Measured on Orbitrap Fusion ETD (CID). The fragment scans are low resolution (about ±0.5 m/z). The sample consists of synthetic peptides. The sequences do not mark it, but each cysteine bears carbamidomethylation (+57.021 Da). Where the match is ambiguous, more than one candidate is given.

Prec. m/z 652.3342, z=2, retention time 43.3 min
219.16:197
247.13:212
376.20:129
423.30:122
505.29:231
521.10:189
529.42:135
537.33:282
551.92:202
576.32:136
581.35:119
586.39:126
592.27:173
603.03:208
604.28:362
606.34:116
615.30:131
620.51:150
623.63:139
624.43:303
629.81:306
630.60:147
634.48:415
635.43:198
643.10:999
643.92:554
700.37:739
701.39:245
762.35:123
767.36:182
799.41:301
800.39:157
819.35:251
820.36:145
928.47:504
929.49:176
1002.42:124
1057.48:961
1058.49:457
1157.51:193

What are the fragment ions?
y3 423.30
y4 537.33
y5 700.37
y6 799.41
y7 928.47
y8 1057.48
y8^2 529.42
y9^2 603.03
b2 247.13
b3 376.20
b4 505.29
b5 604.28
b6 767.36
b9 1157.51
a2 219.16
a5 576.32
parent-H2O^2 643.10
y5 isotope 701.39
y6 isotope 800.39
y7 isotope 929.49
y8 isotope 1058.49

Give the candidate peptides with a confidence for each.
VFEEVYNYLK
Probability correct: 99%

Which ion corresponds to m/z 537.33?
At m/z 537.33: y4, corresponding to the last 4 residues (NYLK), charge 1+.

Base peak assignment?
m/z 643.10 is assigned as parent-H2O^2, that is, the whole peptide after loss of water.

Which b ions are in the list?
b2, b3, b4, b5, b6 and b9.

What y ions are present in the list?
y3, y4, y5, y6, y7, y8 and y9.